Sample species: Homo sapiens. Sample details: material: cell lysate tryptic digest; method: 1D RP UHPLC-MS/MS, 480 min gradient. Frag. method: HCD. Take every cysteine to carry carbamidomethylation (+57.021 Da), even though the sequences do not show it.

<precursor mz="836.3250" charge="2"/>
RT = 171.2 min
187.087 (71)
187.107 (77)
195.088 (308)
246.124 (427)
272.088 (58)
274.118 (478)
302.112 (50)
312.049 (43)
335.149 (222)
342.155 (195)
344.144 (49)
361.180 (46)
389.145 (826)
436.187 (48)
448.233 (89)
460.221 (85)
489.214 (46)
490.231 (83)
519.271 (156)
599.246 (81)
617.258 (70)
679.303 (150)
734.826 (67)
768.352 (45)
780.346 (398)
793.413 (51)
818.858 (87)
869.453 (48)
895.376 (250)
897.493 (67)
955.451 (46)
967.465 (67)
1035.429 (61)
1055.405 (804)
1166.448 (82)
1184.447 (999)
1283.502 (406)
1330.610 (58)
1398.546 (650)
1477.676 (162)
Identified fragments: y9 at 1184.447; b3 at 389.145; y8 at 1055.405; y11 at 1398.546; b2 at 274.118; a2 at 246.124; y6 at 780.346; y7 at 895.376; y2 at 335.149; y4 at 519.271; y5 at 679.303; y3 at 448.233; y9-H2O at 1166.448; b5-H2O at 599.246; b5 at 617.258; internal-WD at 302.112; internal-DVE at 344.144
Candidate: SWDVECDTCAICR
Match probability: 90%
PTMs: only the fixed ones
Molecular formula: C66H102N20O25S3
Calculated mass: 1670.6487 Da
Precursor mass error: -7.9 ppm
Backbone bonds with an ion: 10 of 12
Organism: Homo sapiens
Measured neutral mass: 1670.635 Da
Residues the ladder does not order: S1-W2, C12-R13